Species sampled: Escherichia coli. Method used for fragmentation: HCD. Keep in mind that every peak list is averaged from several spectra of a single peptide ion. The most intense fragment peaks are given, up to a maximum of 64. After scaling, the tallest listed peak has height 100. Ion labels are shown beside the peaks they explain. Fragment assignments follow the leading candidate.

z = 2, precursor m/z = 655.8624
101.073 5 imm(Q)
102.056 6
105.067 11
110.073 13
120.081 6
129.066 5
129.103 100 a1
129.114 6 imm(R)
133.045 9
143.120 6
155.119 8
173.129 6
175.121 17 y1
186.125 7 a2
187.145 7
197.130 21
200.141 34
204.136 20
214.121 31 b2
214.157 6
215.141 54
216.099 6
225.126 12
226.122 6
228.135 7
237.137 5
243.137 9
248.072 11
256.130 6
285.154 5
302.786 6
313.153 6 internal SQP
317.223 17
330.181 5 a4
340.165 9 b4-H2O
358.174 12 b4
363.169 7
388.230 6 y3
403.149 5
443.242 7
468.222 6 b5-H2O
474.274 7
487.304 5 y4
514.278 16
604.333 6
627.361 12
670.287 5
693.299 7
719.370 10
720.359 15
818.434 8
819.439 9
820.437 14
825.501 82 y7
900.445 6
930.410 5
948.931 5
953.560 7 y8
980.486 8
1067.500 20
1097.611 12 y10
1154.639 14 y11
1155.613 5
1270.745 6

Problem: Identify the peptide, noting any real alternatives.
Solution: [+57.0215]-VGGSQPLQVNVR (0.99)

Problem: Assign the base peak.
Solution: You are looking at a1 at m/z 129.103, which corresponds to the first residue (V), charge 1+, minus CO.

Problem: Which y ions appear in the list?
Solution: y1, y3, y4, y7, y8, y10 and y11.